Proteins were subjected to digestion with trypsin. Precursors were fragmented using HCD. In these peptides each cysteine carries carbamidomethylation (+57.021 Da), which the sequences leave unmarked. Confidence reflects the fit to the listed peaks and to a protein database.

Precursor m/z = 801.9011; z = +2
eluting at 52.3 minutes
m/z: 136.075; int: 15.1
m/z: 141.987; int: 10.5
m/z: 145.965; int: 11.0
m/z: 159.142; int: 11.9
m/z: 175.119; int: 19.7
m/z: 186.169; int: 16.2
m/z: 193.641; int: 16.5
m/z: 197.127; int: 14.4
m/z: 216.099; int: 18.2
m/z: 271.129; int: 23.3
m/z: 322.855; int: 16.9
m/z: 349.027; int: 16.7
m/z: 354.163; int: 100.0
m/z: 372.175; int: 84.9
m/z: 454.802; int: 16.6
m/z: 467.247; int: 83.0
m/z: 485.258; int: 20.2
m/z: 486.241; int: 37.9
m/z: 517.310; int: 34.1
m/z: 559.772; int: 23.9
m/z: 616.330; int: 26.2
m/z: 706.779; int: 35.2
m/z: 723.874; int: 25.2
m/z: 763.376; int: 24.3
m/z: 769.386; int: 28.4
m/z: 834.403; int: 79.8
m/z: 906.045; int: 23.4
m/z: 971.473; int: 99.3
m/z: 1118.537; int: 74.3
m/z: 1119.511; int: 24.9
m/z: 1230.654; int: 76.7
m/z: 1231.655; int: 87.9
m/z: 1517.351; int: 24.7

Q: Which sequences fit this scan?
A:
1) [Acetyl]-DITLFHAMDTLQR (confidence 0.99)

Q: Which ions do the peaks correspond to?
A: 175.119 (y1); 517.310 (y4); 763.376 (y6); 834.403 (y7); 1118.537 (y9); 559.772 (y9++); 271.129 (b2); 372.175 (b3); 485.258 (b4); 769.386 (b6); 971.473 (b8); 486.241 (b8++); 354.163 (b3-H2O); 467.247 (b4-H2O)